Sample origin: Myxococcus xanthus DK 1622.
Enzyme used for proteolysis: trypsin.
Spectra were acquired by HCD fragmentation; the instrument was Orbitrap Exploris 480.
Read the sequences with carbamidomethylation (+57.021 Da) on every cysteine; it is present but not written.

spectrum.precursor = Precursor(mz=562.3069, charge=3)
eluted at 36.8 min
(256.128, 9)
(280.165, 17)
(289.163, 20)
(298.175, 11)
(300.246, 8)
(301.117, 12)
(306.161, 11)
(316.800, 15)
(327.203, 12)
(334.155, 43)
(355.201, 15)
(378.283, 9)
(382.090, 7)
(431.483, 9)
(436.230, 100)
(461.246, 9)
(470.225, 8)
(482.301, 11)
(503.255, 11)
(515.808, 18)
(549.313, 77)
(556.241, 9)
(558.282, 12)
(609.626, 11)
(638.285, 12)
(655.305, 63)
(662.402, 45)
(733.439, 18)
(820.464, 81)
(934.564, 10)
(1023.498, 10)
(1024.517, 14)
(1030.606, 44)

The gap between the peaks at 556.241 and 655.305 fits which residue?
A residue mass of 99.068, that of valine (V), matches the observed gap of 99.064.

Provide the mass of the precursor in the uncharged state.
The calculation (m/z − 1.00728) × 3 returns 1683.899 Da.

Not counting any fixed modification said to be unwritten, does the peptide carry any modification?
The answer is no.

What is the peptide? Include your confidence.
ANDPTGVPISALIFGGR
Match confidence: confident, 99%

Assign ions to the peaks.
256.128 [int PTG], 280.165 [int PIS-H2O], 289.163 [y3], 298.175 [int PIS], 301.117 [b3], 355.201 [int PTGV], 436.230 [y4], 482.301 [int PISAL], 515.808 [y10 2+], 549.313 [y5], 556.241 [b6], 638.285 [b7-NH3], 655.305 [b7], 662.402 [y6], 733.439 [y7], 820.464 [y8], 1023.498 [b11], 1030.606 [y10]